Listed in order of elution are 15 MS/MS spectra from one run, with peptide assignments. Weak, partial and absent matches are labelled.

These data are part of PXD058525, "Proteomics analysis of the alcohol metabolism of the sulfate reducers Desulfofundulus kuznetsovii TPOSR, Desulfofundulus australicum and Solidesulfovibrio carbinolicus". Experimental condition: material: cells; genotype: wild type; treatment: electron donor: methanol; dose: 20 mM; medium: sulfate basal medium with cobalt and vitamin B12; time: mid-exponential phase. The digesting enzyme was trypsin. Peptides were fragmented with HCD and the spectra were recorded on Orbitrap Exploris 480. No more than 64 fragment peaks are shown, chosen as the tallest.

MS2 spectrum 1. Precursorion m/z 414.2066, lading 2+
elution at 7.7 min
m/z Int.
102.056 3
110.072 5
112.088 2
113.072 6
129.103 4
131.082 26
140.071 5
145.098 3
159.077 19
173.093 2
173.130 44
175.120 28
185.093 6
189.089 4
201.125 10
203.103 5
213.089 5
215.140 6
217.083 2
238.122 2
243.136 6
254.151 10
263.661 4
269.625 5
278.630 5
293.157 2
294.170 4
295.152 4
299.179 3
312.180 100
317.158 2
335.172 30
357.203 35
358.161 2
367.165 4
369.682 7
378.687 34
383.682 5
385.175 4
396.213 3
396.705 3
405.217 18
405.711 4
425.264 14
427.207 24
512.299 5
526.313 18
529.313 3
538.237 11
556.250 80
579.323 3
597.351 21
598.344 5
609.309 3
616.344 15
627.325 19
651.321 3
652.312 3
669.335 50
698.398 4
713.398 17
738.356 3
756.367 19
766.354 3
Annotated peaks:
y2: 312.180
y4: 556.250
y5: 669.335
int SL-CO: 173.130
y6++: 378.687
y5++: 335.172
y1: 175.120
a2: 131.082
y3: 427.207
y6: 756.367
b2: 159.077
y4-H2O: 538.237
b3-H2O: 254.151
int SL: 201.125
y6-H2O++: 369.682
int LE-CO: 215.140
int LE: 243.136
imm. H: 110.072
y4++: 278.630
y4-H2O++: 269.625
y2-H2O: 294.170
y2-NH3: 295.152
y6-H2O: 738.356
imm. E: 102.056
y5-NH3: 652.312
y5-H2O: 651.321
imm. R-NH3: 112.088
int LED: 358.161
Likeliest peptide: ASLEDHR
Chance of being right: 0.99
Next best: none close
Calculated monoisotopic mass: 826.3933 Da; Precursor error: +6.4 ppm; Backbone bonds with an ion: 6 of 6; Source protein: Uncharacterized protein (C3Y92_19130, A0A4P6HUQ9); Position in protein: 479-485

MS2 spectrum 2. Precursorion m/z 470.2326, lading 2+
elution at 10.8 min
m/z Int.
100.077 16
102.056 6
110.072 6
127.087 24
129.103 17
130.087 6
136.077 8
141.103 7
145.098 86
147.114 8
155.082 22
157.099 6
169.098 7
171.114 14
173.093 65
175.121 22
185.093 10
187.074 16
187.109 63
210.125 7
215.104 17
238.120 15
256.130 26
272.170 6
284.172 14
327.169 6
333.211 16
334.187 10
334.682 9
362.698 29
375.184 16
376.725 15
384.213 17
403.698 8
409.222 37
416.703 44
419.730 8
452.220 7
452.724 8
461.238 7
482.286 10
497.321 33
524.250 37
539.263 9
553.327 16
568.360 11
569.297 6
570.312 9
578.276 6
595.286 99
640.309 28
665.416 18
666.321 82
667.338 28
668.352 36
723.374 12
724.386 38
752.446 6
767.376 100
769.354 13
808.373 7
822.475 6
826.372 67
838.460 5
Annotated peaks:
y7: 767.376
y5: 595.286
a2: 145.098
y6: 666.321
b2: 173.093
y4: 524.250
y3: 409.222
b3-H2O: 256.130
b2-H2O: 155.082
y1: 175.121
y7-H2O++: 375.184
int AD: 187.074
imm. Y: 136.077
b4-H2O: 327.169
Likeliest peptide: ATTAADAYR
Chance of being right: 0.99
Next best: none close
Calculated monoisotopic mass: 938.4458 Da; Precursor error: +5.2 ppm; Backbone bonds with an ion: 6 of 8; Source protein: ABC transporter substrate-binding protein (C3Y92_00210, A0A4P6HL09); Position in protein: 128-136
Further peaks fit a co-eluting peptide: TAVDAHGLR [z=2] - y4 482.286, y5 553.327, y6 668.352, y8 838.460

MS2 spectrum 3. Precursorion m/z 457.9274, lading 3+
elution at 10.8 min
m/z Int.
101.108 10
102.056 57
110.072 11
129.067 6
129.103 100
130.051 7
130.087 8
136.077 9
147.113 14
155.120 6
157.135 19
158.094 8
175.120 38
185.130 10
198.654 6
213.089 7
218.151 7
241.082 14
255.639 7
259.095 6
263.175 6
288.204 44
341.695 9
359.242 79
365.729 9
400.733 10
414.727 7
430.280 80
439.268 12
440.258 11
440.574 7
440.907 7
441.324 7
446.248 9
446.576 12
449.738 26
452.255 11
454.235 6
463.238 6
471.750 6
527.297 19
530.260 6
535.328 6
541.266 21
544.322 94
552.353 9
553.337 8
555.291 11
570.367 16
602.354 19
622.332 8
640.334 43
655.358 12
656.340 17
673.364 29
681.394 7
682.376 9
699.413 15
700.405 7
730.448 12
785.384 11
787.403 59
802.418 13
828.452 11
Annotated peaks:
b2++: 129.103
y5: 544.322
y4: 430.280
y3: 359.242
imm. E: 102.056
y2: 288.204
y1: 175.120
y6: 673.364
int AL-CO: 157.135
y5-NH3: 527.297
y6-NH3: 656.340
b5: 570.367
b6: 699.413
int EE-H2O: 241.082
y7: 802.418
y6-H2O: 655.358
b7: 828.452
precursor-NH3+++: 452.255
y7-NH3: 785.384
a1: 101.108
int AL: 185.130
b6-NH3: 682.376
b5-H2O: 552.353
b6-NH3++: 341.695
b5-NH3: 553.337
y11++: 622.332
y1-NH3: 158.094
b7++: 414.727
b4: 441.324
b6-H2O: 681.394
int EE: 259.095
b8++: 471.750
b8-NH3++: 463.238
Likeliest peptide: KKALEEENAALR
Chance of being right: 0.99
Next best: none close
Calculated monoisotopic mass: 1370.7518 Da; Precursor error: +6.3 ppm; Backbone bonds with an ion: 10 of 11; Source protein: Cell division protein ZapB (C3Y92_17990, A0A4P6HPK9); Position in protein: 18-29
Further peaks fit a co-eluting peptide: KFVSGSYK [z=2] - y1 147.113, y4 454.235, y5 541.266, y6 640.334, y7 787.403

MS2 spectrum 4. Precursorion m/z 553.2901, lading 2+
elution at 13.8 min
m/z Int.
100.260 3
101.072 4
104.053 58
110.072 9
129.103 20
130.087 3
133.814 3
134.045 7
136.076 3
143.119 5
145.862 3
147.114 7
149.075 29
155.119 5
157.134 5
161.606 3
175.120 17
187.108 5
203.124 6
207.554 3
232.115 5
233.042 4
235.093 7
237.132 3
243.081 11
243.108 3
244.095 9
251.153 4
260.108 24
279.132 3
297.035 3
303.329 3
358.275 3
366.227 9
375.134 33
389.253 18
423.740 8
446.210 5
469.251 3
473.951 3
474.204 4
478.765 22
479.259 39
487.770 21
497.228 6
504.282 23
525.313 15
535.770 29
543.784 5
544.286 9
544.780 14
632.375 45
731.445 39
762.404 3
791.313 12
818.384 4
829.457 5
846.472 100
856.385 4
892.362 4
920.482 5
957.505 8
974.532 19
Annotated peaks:
y7: 846.472
imm. M: 104.053
y5: 632.375
y8-NH3++: 479.259
y6: 731.445
b3: 375.134
b2: 260.108
y4: 504.282
y8-H2O++: 478.765
y8++: 487.770
y8: 974.532
y3: 389.253
y1: 175.120
precursor-NH3++: 544.780
b2-NH3: 243.081
precursor-H2O++: 544.286
y6++: 366.227
int QD: 244.095
y7++: 423.740
y8-NH3: 957.505
a4: 446.210
a2: 232.115
imm. Q: 101.072
b4: 474.204
Likeliest peptide: MQDVKDTLR
Chance of being right: 0.99
Next best: none close
Calculated monoisotopic mass: 1104.5597 Da; Precursor error: +5.3 ppm; Backbone bonds with an ion: 7 of 8; Source protein: Carrier domain-containing protein (C3Y92_20520, A0A4P6HVV5); Position in protein: 1-9

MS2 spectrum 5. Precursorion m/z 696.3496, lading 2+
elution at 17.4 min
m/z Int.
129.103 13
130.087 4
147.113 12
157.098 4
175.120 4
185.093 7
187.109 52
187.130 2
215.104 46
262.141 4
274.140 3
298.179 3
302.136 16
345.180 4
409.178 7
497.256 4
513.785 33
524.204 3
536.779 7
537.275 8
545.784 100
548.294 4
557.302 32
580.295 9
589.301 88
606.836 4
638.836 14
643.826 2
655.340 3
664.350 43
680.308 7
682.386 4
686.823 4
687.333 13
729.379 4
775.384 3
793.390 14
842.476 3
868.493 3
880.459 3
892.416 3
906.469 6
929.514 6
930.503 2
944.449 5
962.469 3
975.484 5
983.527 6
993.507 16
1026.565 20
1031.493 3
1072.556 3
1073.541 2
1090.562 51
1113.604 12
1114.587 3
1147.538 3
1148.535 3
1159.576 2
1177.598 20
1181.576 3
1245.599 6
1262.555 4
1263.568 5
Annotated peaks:
y9++: 545.784
y10++: 589.301
a2: 187.109
y9: 1090.562
b2: 215.104
precursor-CH4SO++: 664.350
y9-CH4SO++: 513.785
y10-CH4SO++: 557.302
y9-CH4SO: 1026.565
y10: 1177.598
y8: 993.507
b3: 302.136
y6: 793.390
y11++: 638.836
y1-H2O: 129.103
y1: 147.113
y10-H2O++: 580.295
y9-NH3++: 537.275
y5: 680.308
y3: 409.178
int SP: 185.093
y9-H2O++: 536.779
b9: 983.527
y7: 906.469
y8-CH4SO: 929.514
y8++: 497.256
int SP-CO: 157.098
y11-CH4SO++: 606.836
y1-NH3: 130.087
y2: 262.141
y3-CH4SO: 345.180
y9-H2O: 1072.556
a3: 274.140
y7-CH4SO: 842.476
int PSI: 298.179
b8: 868.493
y6-H2O: 775.384
y4: 524.204
y10-H2O: 1159.576
y9-NH3: 1073.541
Likeliest peptide: DVSPSIIRDM(+15.99)DK
Chance of being right: 0.99
Next best: none close
Calculated monoisotopic mass: 1390.6762 Da; Precursor error: +6.0 ppm; Backbone bonds with an ion: 11 of 11; Source protein: NADH:ubiquinone oxidoreductase (C3Y92_00840, A0A4V0YQC9); Position in protein: 141-152

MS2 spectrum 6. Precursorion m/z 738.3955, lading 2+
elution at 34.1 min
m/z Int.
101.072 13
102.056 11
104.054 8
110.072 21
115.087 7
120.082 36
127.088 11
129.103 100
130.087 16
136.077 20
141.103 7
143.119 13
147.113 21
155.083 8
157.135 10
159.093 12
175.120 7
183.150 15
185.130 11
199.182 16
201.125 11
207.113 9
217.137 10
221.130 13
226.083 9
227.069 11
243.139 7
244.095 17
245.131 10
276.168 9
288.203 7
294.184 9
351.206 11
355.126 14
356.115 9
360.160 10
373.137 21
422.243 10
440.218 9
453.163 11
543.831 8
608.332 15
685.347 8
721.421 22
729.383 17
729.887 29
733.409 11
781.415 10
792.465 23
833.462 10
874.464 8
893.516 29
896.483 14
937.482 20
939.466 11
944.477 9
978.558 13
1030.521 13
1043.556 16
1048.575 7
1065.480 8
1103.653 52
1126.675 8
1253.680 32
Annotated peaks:
y1-H2O: 129.103
y11: 1103.653
imm. F: 120.082
y9: 893.516
precursor-NH3++: 729.887
y8: 792.465
y7: 721.421
b3: 373.137
y1: 147.113
b9-H2O: 937.482
b2: 244.095
precursor-H2O++: 729.383
y1-NH3: 130.087
b3-H2O: 355.126
a1: 101.072
y3: 351.206
b2-NH3: 227.069
int IS: 201.125
int AI: 185.130
imm. E: 102.056
b4-NH3: 453.163
y4: 422.243
int AI-CO: 157.135
b3-NH3: 356.115
y2: 294.184
b2-H2O: 226.083
Likeliest peptide: QDEPLTAISVAGFK
Chance of being right: 0.99
Next best: none close
Calculated monoisotopic mass: 1474.7668 Da; Precursor error: +6.6 ppm; Backbone bonds with an ion: 9 of 13; Source protein: ATPase AAA-type core domain-containing protein (C3Y92_03170, A0A4P6HIR0); Position in protein: 11-24

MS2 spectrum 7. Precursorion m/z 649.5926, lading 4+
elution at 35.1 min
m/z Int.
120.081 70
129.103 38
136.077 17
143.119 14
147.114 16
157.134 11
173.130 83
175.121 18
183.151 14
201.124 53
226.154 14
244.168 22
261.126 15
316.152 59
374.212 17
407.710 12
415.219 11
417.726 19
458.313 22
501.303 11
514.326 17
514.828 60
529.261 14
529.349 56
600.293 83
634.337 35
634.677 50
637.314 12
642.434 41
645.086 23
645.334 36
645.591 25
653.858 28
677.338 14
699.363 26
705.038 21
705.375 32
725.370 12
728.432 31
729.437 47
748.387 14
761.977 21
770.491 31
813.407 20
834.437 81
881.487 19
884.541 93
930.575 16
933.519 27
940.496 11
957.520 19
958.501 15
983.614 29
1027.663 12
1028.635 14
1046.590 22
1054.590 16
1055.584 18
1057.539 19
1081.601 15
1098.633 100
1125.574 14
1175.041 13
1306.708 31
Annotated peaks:
b6: 600.293
y7: 834.437
imm. F: 120.081
y1-H2O: 129.103
precursor-NH3++++: 645.334
y11: 1306.708
y11++: 653.858
b7: 699.363
precursor-NH3++++ iso1: 645.591
precursor-H2O++++: 645.086
y9: 1046.590
b8: 813.407
y7++: 417.726
int PYL: 374.212
imm. Y: 136.077
y1: 147.114
b5: 529.261
Likeliest peptide: M(+15.99)RPAGAVNLDTFPYLVPDEAFKK
Chance of being right: 0.90
Next best: none close
Calculated monoisotopic mass: 2594.3203 Da; Precursor error: +8.1 ppm; Backbone bonds with an ion: 8 of 22; Source protein: [FeFe] hydrogenase H-cluster radical SAM maturase HydG (C3Y92_05405, A0A4P6HZ97); Position in protein: 279-301
Further peaks fit a co-eluting peptide: TVDVNQIAALVR [z=2] - y1 175.121, b2 201.124, b3 316.152, b4 415.219, y4 458.313, y5 529.349, y6 642.434, y7 770.491, y10 1098.633

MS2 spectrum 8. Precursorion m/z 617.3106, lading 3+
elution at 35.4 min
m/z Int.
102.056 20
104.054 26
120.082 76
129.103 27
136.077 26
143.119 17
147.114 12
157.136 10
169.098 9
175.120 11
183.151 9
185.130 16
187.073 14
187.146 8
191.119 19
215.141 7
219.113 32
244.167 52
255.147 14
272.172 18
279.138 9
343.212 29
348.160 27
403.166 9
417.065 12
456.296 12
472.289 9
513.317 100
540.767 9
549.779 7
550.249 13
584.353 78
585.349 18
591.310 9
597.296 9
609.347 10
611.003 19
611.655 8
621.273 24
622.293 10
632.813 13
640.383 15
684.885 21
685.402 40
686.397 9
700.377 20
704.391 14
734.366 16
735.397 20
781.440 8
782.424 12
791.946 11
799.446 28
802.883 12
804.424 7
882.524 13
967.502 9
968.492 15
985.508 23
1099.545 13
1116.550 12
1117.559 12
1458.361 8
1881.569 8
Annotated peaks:
y5: 513.317
y6: 584.353
imm. F: 120.082
y7: 685.402
b2: 219.113
y3: 343.212
y8: 799.446
b3: 348.160
imm. M: 104.054
b6: 621.273
y10: 985.508
imm. E: 102.056
a2: 191.119
y2: 272.172
b7: 734.366
int AI: 185.130
y10-NH3: 968.492
int GE: 187.073
y2-NH3: 255.147
y11 iso1: 1117.559
y4: 456.296
y8-NH3: 782.424
y11: 1116.550
y1: 175.120
int AI-CO: 157.136
int AEMA: 403.166
y10-H2O: 967.502
int AP: 169.098
y8-H2O: 781.440
y11-H2O++: 549.779
Likeliest peptide: FAEMAAIMGENTAGLAPR
Chance of being right: 0.90
Next best: none close
Calculated monoisotopic mass: 1848.8862 Da; Precursor error: +12.8 ppm; Backbone bonds with an ion: 13 of 17; Source protein: L-threonine dehydrogenase (C3Y92_07540, A0A4P6HJ25); Position in protein: 304-321

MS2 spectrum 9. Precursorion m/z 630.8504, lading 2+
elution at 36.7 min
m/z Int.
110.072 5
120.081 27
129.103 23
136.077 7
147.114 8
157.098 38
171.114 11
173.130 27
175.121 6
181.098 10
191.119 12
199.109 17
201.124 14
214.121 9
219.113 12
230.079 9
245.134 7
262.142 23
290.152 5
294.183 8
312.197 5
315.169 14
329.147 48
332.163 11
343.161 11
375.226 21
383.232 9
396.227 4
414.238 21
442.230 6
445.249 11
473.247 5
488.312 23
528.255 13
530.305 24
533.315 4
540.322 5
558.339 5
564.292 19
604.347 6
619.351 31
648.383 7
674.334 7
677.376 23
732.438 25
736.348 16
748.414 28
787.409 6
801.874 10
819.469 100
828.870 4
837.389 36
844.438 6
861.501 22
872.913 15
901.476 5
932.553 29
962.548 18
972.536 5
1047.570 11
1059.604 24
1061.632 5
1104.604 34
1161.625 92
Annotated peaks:
y7: 819.469
y11: 1161.625
b4: 329.147
b2: 157.098
y10: 1104.604
y5: 619.351
y8: 932.553
y6: 732.438
a2: 129.103
y4: 488.312
y2: 262.142
a5: 414.238
y3: 375.226
int ISIM: 445.249
int GGDI: 343.161
int SIM: 332.163
b3: 214.121
int GGD: 230.079
y1: 147.114
int IM: 245.134
b5: 442.230
int MLLD: 473.247
Likeliest peptide: VGGDISIMLLDK
Chance of being right: 0.99
Next best: none close
Calculated monoisotopic mass: 1259.6795 Da; Precursor error: +5.3 ppm; Backbone bonds with an ion: 11 of 11; Source protein: Adenylyl-sulfate reductase subunit alpha (aprA, A0A4P6HRV0); Position in protein: 50-61
Further peaks fit a co-eluting peptide: SIPTLALFQGGR [z=2] - y1 175.121, b2 201.124, y5 564.292, y6 677.376, y7 748.414, y8 861.501, y9 962.548, y10 1059.604

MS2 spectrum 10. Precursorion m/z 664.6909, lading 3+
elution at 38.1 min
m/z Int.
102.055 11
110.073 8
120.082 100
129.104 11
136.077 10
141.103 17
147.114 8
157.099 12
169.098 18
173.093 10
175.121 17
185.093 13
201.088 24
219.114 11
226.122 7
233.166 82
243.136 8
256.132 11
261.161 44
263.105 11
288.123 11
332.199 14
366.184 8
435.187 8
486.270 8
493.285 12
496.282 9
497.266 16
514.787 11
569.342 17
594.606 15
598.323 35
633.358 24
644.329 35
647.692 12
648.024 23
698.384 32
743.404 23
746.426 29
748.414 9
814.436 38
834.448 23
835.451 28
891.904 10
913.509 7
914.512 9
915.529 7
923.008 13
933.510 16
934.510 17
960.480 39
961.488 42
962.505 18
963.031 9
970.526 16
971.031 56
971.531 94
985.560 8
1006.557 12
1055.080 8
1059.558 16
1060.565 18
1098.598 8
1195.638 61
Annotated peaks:
imm. F: 120.082
b8 iso1: 961.488
b8: 960.480
b6: 698.384
y5: 633.358
y7: 834.448
b9 iso1: 1060.565
b5: 569.342
y8 iso1: 934.510
y8: 933.510
b9: 1059.558
y1-H2O: 129.104
imm. E: 102.055
y1: 147.114
Likeliest peptide: RGELIEFDVVSNPEFLK
Chance of being right: 0.90
Next best: none close
Calculated monoisotopic mass: 1991.0364 Da; Precursor error: +7.3 ppm; Backbone bonds with an ion: 7 of 16; Source protein: UDP-glucose 6-dehydrogenase (C3Y92_12650, A0A4P6I2H5); Position in protein: 141-157
Further peaks fit a co-eluting peptide: LFAESPAPGILDHLPQGVAVFNAHR [z=4] - y1 175.121, b2 261.161, b3 332.199, y5 644.329, y7 814.436, y8 913.509, y9 970.526, y11 1195.638

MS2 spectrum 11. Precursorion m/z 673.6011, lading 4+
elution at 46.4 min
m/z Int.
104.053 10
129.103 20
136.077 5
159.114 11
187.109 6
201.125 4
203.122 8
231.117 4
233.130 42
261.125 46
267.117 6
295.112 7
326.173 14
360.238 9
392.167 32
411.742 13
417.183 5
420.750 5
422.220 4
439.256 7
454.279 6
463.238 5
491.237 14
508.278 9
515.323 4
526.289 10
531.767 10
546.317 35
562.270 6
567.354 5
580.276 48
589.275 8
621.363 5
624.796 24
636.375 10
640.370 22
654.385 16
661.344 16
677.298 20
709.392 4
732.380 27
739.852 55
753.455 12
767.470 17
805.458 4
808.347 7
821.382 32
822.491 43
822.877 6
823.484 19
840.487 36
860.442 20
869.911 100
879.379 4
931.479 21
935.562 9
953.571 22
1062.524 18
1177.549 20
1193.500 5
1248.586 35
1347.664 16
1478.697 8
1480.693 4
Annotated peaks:
y15++: 869.911
y13++: 739.852
y15+++: 580.276
int PY: 261.125
int PY-CO: 233.130
b8: 840.487
y4: 546.317
y11: 1248.586
int PYM: 392.167
y14++: 821.382
y6: 732.380
y11++: 624.796
b6: 640.370
b9: 953.571
y8: 931.479
int PYMVAD: 677.298
y7: 860.442
y10: 1177.549
y1-H2O: 129.103
y9: 1062.524
y12: 1347.664
y5: 661.344
int PLD: 326.173
int PYMV: 491.237
b8-H2O++: 411.742
b7: 753.455
a2: 159.114
y9++: 531.767
int PLDLS: 526.289
imm. M: 104.053
b9-H2O: 935.562
y3: 360.238
y13: 1478.697
y10++: 589.275
int MV-CO: 203.122
int YM: 295.112
int PLDL: 439.256
b2: 187.109
int PYMVA: 562.270
int YM-CO: 267.117
b8++: 420.750
int MVAD: 417.183
imm. Y: 136.077
int MV: 231.117
int LS: 201.125
Likeliest peptide: SVKPLDLSLPYMVADMAQADWGRK
Chance of being right: 0.99
Next best: none close
Calculated monoisotopic mass: 2690.3560 Da; Precursor error: +7.2 ppm; Backbone bonds with an ion: 17 of 23; Source protein: Adenosylhomocysteinase (ahcY, A0A4P6HHK5); Position in protein: 2-25

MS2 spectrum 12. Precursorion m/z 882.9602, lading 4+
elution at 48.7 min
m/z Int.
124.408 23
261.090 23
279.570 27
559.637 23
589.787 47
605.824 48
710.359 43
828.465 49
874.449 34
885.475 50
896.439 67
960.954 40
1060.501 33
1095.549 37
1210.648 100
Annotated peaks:
y12: 1210.648
b18++: 896.439
y9: 885.475
y8: 828.465
y12++: 605.824
b11++: 589.787
b14++: 710.359
b19++: 960.954
Likeliest peptide: TLAGHFHDLDALGAATAEELTALPDIGPEVAGSIR
Chance of being right: 0.60
Next best: none close

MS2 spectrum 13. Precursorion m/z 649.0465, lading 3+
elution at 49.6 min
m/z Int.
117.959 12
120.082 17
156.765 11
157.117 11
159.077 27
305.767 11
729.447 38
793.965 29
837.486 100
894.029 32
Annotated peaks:
y15++: 837.486
y13++: 729.447
y16++: 894.029
y14++: 793.965
b2: 159.077
Likeliest peptide: SALSESLTAVISQTLLRR
Chance of being right: 0.60
Next best: none close

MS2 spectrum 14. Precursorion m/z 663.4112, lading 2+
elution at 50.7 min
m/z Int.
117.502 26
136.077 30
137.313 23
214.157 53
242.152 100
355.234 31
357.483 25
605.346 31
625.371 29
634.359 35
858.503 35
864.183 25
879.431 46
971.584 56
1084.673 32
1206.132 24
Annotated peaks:
b2: 242.152
y9: 971.584
a2: 214.157
y8: 858.503
y10: 1084.673
b3: 355.234
Likeliest peptide: LQILDVLELAAK
Chance of being right: 0.90
Next best: none close
Calculated monoisotopic mass: 1324.7966 Da; Precursor error: +8.5 ppm; Backbone bonds with an ion: 3 of 11; Source protein: Acyl-CoA dehydrogenase (C3Y92_01775, A0A4P6HGH3); Position in protein: 579-590

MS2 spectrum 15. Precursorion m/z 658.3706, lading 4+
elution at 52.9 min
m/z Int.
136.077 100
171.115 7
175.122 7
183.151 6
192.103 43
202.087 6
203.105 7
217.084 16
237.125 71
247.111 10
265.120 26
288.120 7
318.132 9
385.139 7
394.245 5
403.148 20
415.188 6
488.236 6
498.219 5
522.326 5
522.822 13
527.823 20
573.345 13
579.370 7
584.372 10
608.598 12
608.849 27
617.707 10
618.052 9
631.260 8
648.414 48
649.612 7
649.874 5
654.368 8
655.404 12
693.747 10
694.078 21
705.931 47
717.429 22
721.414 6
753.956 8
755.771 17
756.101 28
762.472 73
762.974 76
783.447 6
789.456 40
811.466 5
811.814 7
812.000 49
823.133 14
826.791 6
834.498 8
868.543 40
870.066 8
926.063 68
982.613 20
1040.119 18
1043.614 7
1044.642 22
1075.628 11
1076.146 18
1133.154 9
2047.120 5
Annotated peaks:
imm. Y: 136.077
y13++ iso1: 762.974
y13++: 762.472
a2: 237.125
y16++: 926.063
y14++: 812.000
y11++: 648.414
y12++: 705.931
y15++: 868.543
y21+++: 789.456
y20+++ iso1: 756.101
b2: 265.120
y19+++: 717.429
y18+++ iso1: 694.078
y17++: 982.613
y9++: 527.823
int TDAD: 403.148
y18++: 1040.119
y20+++: 755.771
int TD: 217.084
y22+++: 823.133
y17+++: 655.404
y19++: 1075.628
y10++: 584.372
y18+++: 693.747
y16+++: 617.707
b2-H2O: 247.111
y20++: 1133.154
int TTD: 318.132
y13-NH3++: 753.956
int TDA: 288.120
y1: 175.122
y15+++: 579.370
int TT: 203.105
int GI: 171.115
int DADI: 415.188
y6++: 394.245
Likeliest peptide: YTTDADIDLVLDKLPGIIETLRR
Chance of being right: 0.99
Next best: none close
Calculated monoisotopic mass: 2629.4327 Da; Precursor error: +7.8 ppm; Backbone bonds with an ion: 16 of 22; Source protein: Cysteine desulfurase (nifS, A0A4P6HKH4); Position in protein: 357-379